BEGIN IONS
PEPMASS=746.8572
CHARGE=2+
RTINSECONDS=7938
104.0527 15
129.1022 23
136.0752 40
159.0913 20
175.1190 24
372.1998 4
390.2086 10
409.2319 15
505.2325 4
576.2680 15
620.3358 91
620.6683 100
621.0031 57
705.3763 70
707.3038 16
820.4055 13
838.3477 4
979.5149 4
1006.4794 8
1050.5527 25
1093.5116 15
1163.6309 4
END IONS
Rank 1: VGGWSWDPQAPHR
Estimated confidence: 99%
Close rivals: none
Calculated monoisotopic mass: 1491.7007 Da | Mass error: -0.6 ppm | Explained intensity: 33% | Bonds covered: 6 of 12 | Organism: Pseudomonas putida | Measured neutral mass: 1491.700 Da | Order not shown by the fragments: V1-W4, P8-A10, P11-H12
Assigned peaks: 175.12 is y1; 409.23 is y3; 705.38 is y6; 820.41 is y7; 1006.48 is y8; 1093.51 is y9; 129.10 is a2; 159.09 is W immonium

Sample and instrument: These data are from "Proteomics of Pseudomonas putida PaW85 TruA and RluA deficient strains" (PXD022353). Sample source (organism): Pseudomonas putida KT2440. Sample details: strain: PaW85 (KT2440 isogenic); material: whole cells; genotype: truA deletion; medium: M9 glucose + casamino acids; time: mid-log phase. The enzyme used for digestion was trypsin. Instrument | LTQ Orbitrap XL.